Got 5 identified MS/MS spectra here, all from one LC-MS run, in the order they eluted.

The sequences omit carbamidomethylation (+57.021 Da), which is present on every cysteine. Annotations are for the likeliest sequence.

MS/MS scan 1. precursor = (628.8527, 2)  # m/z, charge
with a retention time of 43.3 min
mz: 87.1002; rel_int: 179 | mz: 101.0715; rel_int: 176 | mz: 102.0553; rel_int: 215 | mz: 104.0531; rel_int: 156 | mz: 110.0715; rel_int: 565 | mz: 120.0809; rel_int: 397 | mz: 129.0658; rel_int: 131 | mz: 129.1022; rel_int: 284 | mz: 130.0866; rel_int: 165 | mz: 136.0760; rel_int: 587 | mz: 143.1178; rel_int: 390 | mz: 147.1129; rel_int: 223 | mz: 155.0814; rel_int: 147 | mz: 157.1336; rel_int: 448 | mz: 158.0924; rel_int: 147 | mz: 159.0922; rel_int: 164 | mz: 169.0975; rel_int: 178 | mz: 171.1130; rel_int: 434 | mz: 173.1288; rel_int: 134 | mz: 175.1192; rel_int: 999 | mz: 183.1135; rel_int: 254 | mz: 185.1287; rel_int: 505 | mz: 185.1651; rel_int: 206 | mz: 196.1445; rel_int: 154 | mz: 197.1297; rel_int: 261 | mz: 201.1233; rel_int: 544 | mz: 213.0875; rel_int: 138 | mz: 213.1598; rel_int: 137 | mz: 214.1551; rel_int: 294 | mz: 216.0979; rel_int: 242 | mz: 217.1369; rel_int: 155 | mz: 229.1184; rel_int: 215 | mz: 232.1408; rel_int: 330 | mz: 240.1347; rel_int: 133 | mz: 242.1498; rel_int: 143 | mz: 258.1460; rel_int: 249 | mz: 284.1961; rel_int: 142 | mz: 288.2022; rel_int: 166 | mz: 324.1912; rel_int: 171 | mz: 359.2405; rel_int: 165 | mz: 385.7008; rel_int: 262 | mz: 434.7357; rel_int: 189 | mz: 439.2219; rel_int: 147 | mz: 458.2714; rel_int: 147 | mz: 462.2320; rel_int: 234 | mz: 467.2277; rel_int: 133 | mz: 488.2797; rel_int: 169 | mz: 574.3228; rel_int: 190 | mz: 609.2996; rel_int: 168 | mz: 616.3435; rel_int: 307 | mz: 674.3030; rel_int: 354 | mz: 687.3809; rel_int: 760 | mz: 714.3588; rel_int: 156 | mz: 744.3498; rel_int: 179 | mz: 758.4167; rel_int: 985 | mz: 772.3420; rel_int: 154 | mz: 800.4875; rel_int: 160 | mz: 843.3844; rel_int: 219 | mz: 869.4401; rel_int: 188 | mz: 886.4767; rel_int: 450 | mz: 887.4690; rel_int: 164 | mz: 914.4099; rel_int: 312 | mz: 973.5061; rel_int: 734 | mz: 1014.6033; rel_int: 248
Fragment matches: 175.1192 is y1 | 288.2022 is y2 | 359.2405 is y3 | 488.2797 is y4 | 616.3435 is y5 | 687.3809 is y6 | 758.4167 is y7 | 886.4767 is y8 | 973.5061 is y9 | 171.1130 is b2 | 284.1961 is b3 | 158.0924 is y1-NH3 | 869.4401 is y8-NH3 | 434.7357 is y8-H2O^2 | 143.1178 is a2 | 240.1347 is int GLS-H2O | 258.1460 is int GLS | 101.0715 is immonium Q | 102.0553 is immonium E
Rank 1: LGLSQAAQEALR - 0.99
Share of listed intensity explained: 39%

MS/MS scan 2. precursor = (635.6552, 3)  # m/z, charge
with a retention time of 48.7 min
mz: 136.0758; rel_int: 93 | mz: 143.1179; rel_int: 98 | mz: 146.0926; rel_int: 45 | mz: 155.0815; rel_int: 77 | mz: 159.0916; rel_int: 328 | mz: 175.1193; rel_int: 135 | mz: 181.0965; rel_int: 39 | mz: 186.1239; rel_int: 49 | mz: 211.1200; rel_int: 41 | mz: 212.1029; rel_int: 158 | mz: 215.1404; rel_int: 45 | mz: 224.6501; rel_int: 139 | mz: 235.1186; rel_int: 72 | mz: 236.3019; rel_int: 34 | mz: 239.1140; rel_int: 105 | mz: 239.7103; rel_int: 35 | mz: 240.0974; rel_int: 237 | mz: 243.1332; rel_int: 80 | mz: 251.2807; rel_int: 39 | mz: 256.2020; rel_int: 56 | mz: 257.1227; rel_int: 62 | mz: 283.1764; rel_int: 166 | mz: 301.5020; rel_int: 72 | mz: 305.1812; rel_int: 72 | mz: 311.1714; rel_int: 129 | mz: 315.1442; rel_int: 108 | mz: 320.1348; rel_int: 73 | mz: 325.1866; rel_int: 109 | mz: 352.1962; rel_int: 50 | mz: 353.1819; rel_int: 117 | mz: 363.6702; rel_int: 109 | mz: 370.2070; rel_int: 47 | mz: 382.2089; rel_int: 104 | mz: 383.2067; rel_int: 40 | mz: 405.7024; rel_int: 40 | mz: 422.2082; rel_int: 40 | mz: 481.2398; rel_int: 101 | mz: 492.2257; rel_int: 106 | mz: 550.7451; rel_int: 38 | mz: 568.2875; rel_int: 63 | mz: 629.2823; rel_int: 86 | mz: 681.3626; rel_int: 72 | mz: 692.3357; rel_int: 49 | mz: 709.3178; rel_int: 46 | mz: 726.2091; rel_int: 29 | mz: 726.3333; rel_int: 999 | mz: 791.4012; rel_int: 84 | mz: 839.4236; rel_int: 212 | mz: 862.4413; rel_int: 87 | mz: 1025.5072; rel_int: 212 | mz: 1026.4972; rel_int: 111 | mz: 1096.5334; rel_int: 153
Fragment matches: 175.1193 is y1 | 492.2257 is y4 | 629.2823 is y5 | 315.1442 is y5^2 | 726.3333 is y6 | 363.6702 is y6^2 | 839.4236 is y7 | 1025.5072 is y8 | 1096.5334 is y9 | 257.1227 is b2 | 370.2070 is b3 | 239.1140 is b2-H2O | 240.0974 is b2-NH3 | 352.1962 is b3-H2O | 353.1819 is b3-NH3 | 481.2398 is b4-H2O | 692.3357 is b7-H2O | 791.4012 is b8-H2O | 862.4413 is b9-H2O | 155.0815 is int PG | 212.1029 is int PGG | 215.1404 is int LE-CO | 235.1186 is int PH | 243.1332 is int LE | 311.1714 is int PGGV | 382.2089 is int PGGVA | 568.2875 is int PGGVAW | 159.0916 is immonium W
Rank 1: QQLEPGGVAWLPHGMER - 0.99
Share of listed intensity explained: 72%

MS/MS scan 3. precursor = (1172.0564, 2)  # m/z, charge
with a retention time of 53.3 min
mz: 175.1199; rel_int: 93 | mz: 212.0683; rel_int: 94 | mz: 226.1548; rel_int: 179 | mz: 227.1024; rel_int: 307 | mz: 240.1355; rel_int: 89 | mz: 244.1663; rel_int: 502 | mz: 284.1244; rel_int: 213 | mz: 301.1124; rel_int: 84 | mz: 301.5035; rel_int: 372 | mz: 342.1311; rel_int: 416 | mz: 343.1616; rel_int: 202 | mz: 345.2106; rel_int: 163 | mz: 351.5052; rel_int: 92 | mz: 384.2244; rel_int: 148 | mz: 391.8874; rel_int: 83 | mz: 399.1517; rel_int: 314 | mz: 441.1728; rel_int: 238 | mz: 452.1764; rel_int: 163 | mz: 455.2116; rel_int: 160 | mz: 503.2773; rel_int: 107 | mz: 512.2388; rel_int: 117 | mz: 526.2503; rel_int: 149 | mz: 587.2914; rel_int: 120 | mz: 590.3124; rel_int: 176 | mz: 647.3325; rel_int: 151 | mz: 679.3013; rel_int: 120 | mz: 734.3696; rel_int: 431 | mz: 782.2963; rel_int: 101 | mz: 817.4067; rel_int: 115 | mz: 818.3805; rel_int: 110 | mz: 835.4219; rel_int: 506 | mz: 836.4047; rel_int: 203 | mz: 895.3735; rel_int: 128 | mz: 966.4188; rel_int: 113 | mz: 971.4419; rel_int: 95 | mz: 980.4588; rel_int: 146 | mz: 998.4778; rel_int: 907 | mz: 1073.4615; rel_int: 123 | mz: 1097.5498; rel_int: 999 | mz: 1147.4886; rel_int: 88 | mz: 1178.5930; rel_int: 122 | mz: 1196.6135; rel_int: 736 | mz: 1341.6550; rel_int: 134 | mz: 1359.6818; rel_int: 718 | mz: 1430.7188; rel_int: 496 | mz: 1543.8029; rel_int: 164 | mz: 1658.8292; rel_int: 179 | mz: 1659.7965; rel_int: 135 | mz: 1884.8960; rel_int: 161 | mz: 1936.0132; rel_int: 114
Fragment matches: 244.1663 is y2 | 345.2106 is y3 | 503.2773 is y5 | 590.3124 is y6 | 647.3325 is y7 | 734.3696 is y8 | 835.4219 is y9 | 998.4778 is y10 | 1097.5498 is y11 | 1196.6135 is y12 | 1359.6818 is y13 | 1430.7188 is y14 | 1543.8029 is y15 | 1658.8292 is y16 | 1147.4886 is b12 | 226.1548 is y2-H2O | 384.2244 is y4-H2O | 817.4067 is y9-H2O | 818.3805 is y9-NH3 | 980.4588 is y10-H2O | 1178.5930 is y12-H2O | 1341.6550 is y13-H2O | 441.1728 is b6-H2O | 782.2963 is b9-H2O | 895.3735 is b10-H2O | 966.4188 is b11-H2O | 227.1024 is int PE | 284.1244 is int GPE | 301.1124 is int DGGA | 342.1311 is int PED | 399.1517 is int GPED | 455.2116 is int PEDL | 526.2503 is int PEDLA
Rank 1: TDGGAGPEDLAYVVYTSGSTGTPK - 0.99
Share of listed intensity explained: 80%

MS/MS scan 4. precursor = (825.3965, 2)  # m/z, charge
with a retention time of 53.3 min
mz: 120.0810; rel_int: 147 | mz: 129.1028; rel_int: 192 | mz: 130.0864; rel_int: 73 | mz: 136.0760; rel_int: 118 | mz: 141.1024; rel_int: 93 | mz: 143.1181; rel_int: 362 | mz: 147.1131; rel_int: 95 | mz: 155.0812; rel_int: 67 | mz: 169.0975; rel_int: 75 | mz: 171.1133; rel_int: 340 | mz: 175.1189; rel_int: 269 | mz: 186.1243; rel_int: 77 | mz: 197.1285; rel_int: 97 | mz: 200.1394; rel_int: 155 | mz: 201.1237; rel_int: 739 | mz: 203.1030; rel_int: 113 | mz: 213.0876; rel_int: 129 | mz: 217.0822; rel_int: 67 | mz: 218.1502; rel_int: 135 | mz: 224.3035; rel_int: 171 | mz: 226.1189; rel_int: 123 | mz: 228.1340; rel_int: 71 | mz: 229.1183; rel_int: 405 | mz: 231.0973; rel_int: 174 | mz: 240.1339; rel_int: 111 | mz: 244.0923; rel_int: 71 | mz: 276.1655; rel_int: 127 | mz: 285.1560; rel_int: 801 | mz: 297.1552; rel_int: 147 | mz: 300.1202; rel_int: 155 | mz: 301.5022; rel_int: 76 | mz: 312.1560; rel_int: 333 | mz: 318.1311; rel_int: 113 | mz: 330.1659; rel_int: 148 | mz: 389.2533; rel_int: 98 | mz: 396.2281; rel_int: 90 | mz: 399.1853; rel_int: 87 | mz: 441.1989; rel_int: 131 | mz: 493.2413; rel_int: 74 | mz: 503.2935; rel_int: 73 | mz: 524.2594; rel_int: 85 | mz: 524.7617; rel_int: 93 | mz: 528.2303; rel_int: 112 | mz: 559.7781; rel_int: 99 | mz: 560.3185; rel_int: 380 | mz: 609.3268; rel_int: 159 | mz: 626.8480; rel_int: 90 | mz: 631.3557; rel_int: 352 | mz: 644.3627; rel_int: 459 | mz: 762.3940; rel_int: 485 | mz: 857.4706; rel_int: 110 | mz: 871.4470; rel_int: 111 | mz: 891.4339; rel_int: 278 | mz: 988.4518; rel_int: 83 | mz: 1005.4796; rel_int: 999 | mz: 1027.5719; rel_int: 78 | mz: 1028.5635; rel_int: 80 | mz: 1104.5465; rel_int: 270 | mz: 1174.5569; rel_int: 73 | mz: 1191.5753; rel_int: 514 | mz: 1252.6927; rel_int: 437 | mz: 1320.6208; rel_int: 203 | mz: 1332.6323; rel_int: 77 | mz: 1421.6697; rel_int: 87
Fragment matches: 175.1189 is y1 | 276.1655 is y2 | 389.2533 is y3 | 503.2935 is y4 | 560.3185 is y5 | 631.3557 is y6 | 762.3940 is y7 | 891.4339 is y8 | 1005.4796 is y9 | 1104.5465 is y10 | 1191.5753 is y11 | 1320.6208 is y12 | 1421.6697 is y13 | 229.1183 is b2 | 330.1659 is b3 | 988.4518 is y9-NH3 | 1174.5569 is y11-NH3 | 312.1560 is b3-H2O | 441.1989 is b4-H2O | 528.2303 is b5-H2O | 201.1237 is a2 | 200.1394 is int NL-CO | 203.1030 is int TE-CO | 213.0876 is int TE-H2O | 217.0822 is int ES | 228.1340 is int NL | 231.0973 is int TE | 244.0923 is int NE | 300.1202 is int TES-H2O | 318.1311 is int TES
Rank 1: DLTESVNEMAGNLTR - 0.99
Share of listed intensity explained: 57%
Source protein: histidine kinase (OGH68_27195, A0ABY6IFS0)
Apparently also in the isolation window: GINLPGAAVNVPALSEK, 2+, precursor 825.47. Ions: 147.1131 is y1 | 171.1133 is b2 | 285.1560 is b3 | 644.3627 is y6 | 857.4706 is y8 | 1027.5719 is y10 | 1252.6927 is y13

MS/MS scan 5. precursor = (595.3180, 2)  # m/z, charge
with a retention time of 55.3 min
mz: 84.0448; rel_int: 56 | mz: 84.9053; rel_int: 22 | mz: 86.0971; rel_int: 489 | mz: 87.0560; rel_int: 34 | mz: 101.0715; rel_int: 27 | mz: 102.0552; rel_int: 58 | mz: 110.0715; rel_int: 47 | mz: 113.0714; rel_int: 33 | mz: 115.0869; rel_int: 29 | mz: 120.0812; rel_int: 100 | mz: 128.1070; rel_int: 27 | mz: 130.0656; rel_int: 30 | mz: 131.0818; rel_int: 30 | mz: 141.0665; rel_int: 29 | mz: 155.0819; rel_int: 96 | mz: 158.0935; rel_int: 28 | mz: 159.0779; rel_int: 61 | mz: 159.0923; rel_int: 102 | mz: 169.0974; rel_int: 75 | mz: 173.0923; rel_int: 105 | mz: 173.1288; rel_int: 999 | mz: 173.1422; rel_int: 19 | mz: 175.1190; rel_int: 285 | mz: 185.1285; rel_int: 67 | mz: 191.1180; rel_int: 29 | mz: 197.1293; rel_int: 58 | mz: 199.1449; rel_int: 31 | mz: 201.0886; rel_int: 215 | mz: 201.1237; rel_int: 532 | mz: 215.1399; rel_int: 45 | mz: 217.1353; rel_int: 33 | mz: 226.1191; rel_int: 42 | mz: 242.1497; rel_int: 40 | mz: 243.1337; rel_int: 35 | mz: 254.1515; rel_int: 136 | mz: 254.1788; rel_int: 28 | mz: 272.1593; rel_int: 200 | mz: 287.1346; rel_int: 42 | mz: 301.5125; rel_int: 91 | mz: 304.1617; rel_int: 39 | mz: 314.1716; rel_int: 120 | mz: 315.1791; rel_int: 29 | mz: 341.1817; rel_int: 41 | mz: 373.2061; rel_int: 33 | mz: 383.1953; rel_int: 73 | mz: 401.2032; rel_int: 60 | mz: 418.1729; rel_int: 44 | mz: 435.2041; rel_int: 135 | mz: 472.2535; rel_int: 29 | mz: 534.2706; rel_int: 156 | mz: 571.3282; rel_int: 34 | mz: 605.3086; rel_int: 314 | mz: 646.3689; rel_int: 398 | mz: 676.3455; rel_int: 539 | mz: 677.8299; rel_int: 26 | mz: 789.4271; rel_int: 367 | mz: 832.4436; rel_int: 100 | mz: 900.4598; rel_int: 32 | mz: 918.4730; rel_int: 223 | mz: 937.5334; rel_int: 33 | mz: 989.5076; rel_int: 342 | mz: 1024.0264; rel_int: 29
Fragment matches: 175.1190 is y1 | 304.1617 is y2 | 435.2041 is y3 | 534.2706 is y4 | 605.3086 is y5 | 676.3455 is y6 | 789.4271 is y7 | 918.4730 is y8 | 989.5076 is y9 | 201.1237 is b2 | 272.1593 is b3 | 401.2032 is b4 | 158.0935 is y1-NH3 | 287.1346 is y2-NH3 | 418.1729 is y3-NH3 | 900.4598 is y8-H2O | 254.1515 is b3-H2O | 383.1953 is b4-H2O | 173.1288 is a2 | 373.2061 is a4 | 173.0923 is int AE-CO | 185.1285 is int LA | 201.0886 is int AE | 215.1399 is int EL-CO | 242.1497 is int AAV | 243.1337 is int EL | 314.1716 is int LAE | 84.0448 is immonium E-H2O | 86.0971 is immonium L/I | 102.0552 is immonium E
Rank 1: SLAELAAVMER - 0.99
Share of listed intensity explained: 76%

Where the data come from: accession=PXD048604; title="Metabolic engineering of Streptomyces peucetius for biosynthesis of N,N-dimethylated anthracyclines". The sample analysed here came from Streptomyces peucetius subsp. caesius. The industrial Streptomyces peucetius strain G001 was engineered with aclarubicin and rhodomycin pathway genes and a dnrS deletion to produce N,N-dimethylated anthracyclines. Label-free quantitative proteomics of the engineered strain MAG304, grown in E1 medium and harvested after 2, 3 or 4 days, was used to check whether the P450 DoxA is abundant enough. Digest: trypsin. Instrument used: Q Exactive HF. Fragmentation used: HCD.